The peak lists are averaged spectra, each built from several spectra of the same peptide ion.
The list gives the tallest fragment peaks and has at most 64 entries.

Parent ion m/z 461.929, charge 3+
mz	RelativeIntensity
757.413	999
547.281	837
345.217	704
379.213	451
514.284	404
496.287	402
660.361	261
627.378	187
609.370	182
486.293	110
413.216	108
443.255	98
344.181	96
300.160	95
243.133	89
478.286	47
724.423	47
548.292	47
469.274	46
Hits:
* TLEVALPISDPTK (prob. 99%)
Monoisotopic mass: 1382.7657 Da
Residues the ladder does not order: T1-E3, S9-D10, P11-K13
Peak annotations: [(243.133, "int. LE"), (300.160, "int. EVA"), (344.181, "b3+"), (345.217, "y3+"), (379.213, "y7++"), (443.255, "b4+"), (486.293, "a5+"), (496.287, "b5-H2O+"), (514.284, "b5+"), (547.281, "y5+"), (548.292, "y5+ M+1"), (609.370, "b6-H2O+"), (627.378, "b6+"), (660.361, "y6+"), (724.423, "b7+"), (757.413, "y7+")]

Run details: Derived from Zea mays. Fragmentation method: CID.